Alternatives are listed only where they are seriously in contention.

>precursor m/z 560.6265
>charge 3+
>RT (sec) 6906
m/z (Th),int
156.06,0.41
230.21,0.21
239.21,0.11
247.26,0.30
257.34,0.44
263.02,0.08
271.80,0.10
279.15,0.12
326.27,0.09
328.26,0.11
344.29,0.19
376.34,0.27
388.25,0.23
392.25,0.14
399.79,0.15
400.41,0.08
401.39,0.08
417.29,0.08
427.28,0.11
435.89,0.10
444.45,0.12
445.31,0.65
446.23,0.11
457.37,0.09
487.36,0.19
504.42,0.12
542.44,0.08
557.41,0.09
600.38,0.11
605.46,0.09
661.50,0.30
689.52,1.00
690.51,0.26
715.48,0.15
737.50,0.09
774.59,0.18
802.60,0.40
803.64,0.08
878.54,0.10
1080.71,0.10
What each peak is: {"156.06": "y1 +H", "257.34": "y2 +T", "388.25": "y3 +M", "487.36": "y4 +V", "600.38": "y5 +L", "715.48": "y6 +D", "878.54": "y7 +Y", "344.29": "b1 +(tmt)-N", "445.31": "b2 +T", "542.44": "b3 +P", "689.52": "b4 +F", "802.60": "b5 +L", "1080.71": "b7 +YD", "239.21": "y2-18", "427.28": "b2-18", "417.29": "a2", "661.50": "a4", "774.59": "a5", "446.23": "b2 iso1", "690.51": "b4 iso1", "803.64": "b5 iso1"}
Best match: (tmt)-NTPFLYDLVMTH (0.99)
Monoisotopic mass: 1678.8592 Da
Intensity explained: 69%
Cleavages seen: 11 of 11
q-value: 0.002
Cleavage: one end was not made by the enzyme
Residues the ladder does not order: none

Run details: Species: Homo sapiens. Protease used: trypsin. The measurements used Orbitrap Fusion as the mass spectrometer and HCD for fragmentation. Fragments were measured at unit resolution, so match them within 0.5 m/z.